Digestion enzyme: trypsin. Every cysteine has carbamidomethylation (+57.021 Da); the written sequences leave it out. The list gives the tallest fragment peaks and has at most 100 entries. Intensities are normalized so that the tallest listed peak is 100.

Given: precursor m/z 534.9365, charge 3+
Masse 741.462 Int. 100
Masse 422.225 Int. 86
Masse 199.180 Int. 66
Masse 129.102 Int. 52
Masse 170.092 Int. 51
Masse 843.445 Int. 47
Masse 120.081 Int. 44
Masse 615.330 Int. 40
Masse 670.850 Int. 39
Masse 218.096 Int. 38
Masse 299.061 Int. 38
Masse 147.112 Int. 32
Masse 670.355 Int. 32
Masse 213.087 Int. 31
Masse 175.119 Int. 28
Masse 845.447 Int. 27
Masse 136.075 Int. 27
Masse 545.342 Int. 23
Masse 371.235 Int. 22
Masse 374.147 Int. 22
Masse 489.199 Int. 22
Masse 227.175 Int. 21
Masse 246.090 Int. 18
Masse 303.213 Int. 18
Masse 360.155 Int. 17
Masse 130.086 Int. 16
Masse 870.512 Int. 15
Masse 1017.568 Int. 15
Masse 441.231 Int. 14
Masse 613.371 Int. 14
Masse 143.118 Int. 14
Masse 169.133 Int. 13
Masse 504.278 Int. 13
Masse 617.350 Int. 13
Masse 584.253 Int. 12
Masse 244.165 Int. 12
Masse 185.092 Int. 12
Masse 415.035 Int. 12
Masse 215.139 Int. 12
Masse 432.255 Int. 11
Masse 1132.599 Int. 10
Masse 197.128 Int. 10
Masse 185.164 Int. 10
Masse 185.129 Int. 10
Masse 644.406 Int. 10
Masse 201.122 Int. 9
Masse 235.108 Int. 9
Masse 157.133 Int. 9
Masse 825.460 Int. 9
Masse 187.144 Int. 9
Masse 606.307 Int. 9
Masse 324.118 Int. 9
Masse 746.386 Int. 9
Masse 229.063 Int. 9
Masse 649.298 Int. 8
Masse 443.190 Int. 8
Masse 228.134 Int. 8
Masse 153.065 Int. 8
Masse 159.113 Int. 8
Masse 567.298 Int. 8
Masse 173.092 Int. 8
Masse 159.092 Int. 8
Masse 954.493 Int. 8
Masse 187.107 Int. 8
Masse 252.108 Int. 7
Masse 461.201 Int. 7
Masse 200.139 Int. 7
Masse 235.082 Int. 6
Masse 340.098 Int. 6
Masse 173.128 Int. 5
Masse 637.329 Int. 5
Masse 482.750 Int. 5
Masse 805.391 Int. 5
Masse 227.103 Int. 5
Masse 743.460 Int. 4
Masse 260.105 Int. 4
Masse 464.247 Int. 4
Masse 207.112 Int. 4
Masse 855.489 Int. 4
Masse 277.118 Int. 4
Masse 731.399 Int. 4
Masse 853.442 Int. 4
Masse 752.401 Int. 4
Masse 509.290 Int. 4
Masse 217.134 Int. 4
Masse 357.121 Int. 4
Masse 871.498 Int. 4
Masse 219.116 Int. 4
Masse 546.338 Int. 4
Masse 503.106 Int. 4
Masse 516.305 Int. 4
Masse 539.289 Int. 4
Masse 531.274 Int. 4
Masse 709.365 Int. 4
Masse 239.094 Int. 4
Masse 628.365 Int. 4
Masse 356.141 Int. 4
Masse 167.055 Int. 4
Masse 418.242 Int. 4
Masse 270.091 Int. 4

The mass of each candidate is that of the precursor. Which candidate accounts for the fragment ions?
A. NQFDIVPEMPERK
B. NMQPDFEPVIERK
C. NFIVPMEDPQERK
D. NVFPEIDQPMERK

B (NMQPDFEPVIERK).

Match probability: 99%
Fragment matches: y6 at 741.46; y1-H2O at 129.10; F immonium at 120.08; y10^2 at 615.33; y11-NH3^2 at 670.85; a2 at 218.10; y1 at 147.11; y11-H2O^2 at 670.36; y4 at 545.34; y6^2 at 371.24; b3 at 374.15; int(PDFE) at 489.20; b2 at 246.09; y2 at 303.21; int(PDF) at 360.16; y1-NH3 at 130.09; y7 at 870.51; y8 at 1017.57; y3 at 432.26; y9 at 1132.60; y5 at 644.41; b2-NH3 at 229.06; y8^2 at 509.29; b3-NH3 at 357.12; b3-H2O at 356.14